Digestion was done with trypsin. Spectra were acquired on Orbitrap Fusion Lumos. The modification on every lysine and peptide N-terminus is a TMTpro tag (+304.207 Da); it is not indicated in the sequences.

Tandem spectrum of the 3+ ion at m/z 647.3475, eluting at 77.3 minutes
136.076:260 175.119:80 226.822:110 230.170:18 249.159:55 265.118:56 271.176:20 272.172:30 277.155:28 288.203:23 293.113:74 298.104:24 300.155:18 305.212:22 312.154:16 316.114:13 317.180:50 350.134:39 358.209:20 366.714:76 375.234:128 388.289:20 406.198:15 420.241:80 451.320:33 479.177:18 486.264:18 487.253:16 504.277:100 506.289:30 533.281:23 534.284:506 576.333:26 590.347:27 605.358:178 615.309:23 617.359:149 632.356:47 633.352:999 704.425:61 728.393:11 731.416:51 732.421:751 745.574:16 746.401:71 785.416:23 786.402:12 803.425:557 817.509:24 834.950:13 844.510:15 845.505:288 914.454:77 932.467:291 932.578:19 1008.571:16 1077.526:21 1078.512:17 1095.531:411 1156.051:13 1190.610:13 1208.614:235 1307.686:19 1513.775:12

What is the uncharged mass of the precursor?
(m/z − 1.00728) × 3 = 1939.021 Da.

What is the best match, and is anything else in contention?
DNVVIYEGELESLR
Certainty: confident

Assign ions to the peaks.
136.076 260 immonium Y
175.119 80 y1
226.822 110 none
230.170 18 none
249.159 55 internal IY-CO
265.118 56 internal YE-CO
271.176 20 y2-NH3
272.172 30 none
277.155 28 internal IY
288.203 23 y2
293.113 74 internal YE
298.104 24 internal EGE-H2O
300.155 18 internal GEL
305.212 22 cleaved tag
312.154 16 none
316.114 13 internal EGE
317.180 50 none
350.134 39 internal YEG
358.209 20 y3-NH3
366.714 76 none
375.234 128 y3
388.289 20 none
406.198 15 internal IYE
420.241 80 b1
451.320 33 none
479.177 18 internal YEGE
486.264 18 y4-H2O
487.253 16 y4-NH3
504.277 100 y4
506.289 30 a2
533.281 23 none
534.284 506 b2
576.333 26 none
590.347 27 none
605.358 178 a3
615.309 23 none
617.359 149 y5
632.356 47 none
633.352 999 b3
704.425 61 a4
728.393 11 y6-H2O
731.416 51 none
732.421 751 b4
745.574 16 none
746.401 71 y6
785.416 23 y7-H2O
786.402 12 y7-NH3
803.425 557 y7
817.509 24 a5
834.950 13 none
844.510 15 none
845.505 288 b5
914.454 77 y8-H2O
932.467 291 y8
932.578 19 none
1008.571 16 b6
1077.526 21 y9-H2O
1078.512 17 y9-NH3
1095.531 411 y9
1156.051 13 none
1190.610 13 y10-H2O
1208.614 235 y10
1307.686 19 y11
1513.775 12 none

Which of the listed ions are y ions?
y1, y2, y3, y4, y5, y6, y7, y8, y9, y10 and y11.

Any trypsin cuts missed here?
Missed cleavages: none.